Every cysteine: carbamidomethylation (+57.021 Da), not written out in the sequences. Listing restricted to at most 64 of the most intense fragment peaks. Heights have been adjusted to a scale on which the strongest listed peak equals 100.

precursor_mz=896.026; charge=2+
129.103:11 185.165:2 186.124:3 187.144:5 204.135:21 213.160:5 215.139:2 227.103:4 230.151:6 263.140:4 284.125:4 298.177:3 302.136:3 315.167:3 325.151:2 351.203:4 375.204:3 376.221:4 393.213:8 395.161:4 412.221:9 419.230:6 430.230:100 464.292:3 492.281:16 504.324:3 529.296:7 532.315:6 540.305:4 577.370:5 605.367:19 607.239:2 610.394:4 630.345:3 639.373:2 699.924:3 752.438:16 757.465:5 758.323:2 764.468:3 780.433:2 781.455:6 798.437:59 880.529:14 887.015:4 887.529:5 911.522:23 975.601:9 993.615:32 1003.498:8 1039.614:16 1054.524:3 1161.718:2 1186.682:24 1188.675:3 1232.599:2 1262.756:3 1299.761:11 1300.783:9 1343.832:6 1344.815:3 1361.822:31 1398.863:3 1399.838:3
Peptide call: TKYVIFKIPATVPEGK
How sure: almost certain, 99%
PTMs: none | Theoretical neutral mass: 1790.0342 Da | Explained intensity: 83% | Backbone bonds with an ion: 11 of 15 | Protein: Beta,beta-carotene 15,15'-dioxygenase (BCO1, Q9HAY6) | Neutral mass: 1790.037 Da | Residues whose order the peaks leave open: T1-K2, P9-A10, P13-E14, G15-K16
Peak assignments: y1-H2O (129.103); int. VI-CO (185.165); y2-H2O (186.124); y2 (204.135); int. VI (213.160); int. PE (227.103); b2 (230.151); int. YV (263.140); int. PEG (284.125); int. TVP (298.177); y3-H2O (315.167); b3-H2O (375.204); int. YVI (376.221); b3 (393.213); y4-H2O (412.221); y4 (430.230); b4 (492.281); y5 (529.296); a5 (577.370); b5 (605.367); y6 (630.345); y13^2 (699.924); b6 (752.438); y8-H2O (780.433); y14^2 (781.455); y8 (798.437); b7 (880.529); precursor-H2O^2 (887.015); y9 (911.522); b8-H2O (975.601); b8 (993.615); y10 (1039.614); b10 (1161.718); y11 (1186.682); b11 (1262.756); y12 (1299.761); b12-NH3 (1344.815); b12 (1361.822)

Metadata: The sample analysed here came from Homo sapiens. Digestion of the proteins employed trypsin. Fragmentation was carried out by HCD.